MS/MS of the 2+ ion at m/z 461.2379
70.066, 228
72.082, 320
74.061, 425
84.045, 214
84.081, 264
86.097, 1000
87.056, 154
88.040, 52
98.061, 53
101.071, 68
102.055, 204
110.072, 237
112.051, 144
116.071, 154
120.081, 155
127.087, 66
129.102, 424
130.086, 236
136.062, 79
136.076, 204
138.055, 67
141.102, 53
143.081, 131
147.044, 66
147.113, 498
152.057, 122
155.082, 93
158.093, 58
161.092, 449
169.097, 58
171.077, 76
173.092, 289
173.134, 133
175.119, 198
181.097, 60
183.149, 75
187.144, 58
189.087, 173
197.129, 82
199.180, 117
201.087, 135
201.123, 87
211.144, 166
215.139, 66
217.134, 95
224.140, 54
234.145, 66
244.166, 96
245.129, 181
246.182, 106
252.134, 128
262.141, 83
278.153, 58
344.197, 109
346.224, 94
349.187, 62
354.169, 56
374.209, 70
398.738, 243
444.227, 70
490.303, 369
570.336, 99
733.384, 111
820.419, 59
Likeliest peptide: TSNEPFVK
Assignment confidence: 98%
PTMs: none
Chemical formula: C41H64N10O14
Calculated monoisotopic mass: 920.4603 Da
Error: +1.0 ppm
Explained intensity: 45%
Species: Caenorhabditis elegans
Fragment ions: 147.113 y1, 161.092 a2, 74.061 a1, 129.102 y1-H2O, 490.303 y4, 72.082 imm. V, 84.081 imm. K-NH3, 130.086 y1-NH3, 70.066 imm. P, 84.045 imm. E-H2O, 102.055 imm. E, 189.087 b2, 120.081 imm. F, 87.056 imm. N, 733.384 y6, 344.197 internal-PFV, 246.182 y2, 171.077 b2-H2O, 820.419 y7

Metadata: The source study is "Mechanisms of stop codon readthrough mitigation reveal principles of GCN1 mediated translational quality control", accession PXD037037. Organisms in this study: Caenorhabditis elegans and Homo sapiens. Proteolytic enzyme: trypsin. MS instrument: Q Exactive HF | fragmentation: HCD.